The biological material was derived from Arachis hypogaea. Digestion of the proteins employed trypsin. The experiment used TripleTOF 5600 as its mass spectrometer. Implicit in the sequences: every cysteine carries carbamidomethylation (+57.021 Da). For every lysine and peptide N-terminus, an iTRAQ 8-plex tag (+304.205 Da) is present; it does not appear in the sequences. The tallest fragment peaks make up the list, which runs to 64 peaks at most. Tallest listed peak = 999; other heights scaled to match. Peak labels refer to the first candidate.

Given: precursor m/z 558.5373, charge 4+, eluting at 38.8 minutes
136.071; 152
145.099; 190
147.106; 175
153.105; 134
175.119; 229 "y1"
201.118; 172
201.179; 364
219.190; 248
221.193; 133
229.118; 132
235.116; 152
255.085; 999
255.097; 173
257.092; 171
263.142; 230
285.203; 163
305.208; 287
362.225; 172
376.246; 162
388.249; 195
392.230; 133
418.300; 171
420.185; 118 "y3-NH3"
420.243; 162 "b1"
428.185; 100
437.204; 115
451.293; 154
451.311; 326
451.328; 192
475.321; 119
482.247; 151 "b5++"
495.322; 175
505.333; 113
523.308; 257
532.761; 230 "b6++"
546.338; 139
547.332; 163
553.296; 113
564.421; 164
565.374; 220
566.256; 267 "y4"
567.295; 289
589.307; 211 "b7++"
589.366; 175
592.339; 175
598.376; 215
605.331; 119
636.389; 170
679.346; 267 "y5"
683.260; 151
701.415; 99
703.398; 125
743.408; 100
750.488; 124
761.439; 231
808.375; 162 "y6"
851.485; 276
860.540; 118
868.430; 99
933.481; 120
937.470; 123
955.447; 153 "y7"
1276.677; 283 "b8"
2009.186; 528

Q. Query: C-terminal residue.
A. R = arginine.

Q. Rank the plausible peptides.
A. DEREETLVFEIEFDR [99%]

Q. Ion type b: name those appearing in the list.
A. b1, b5, b6, b7 and b8.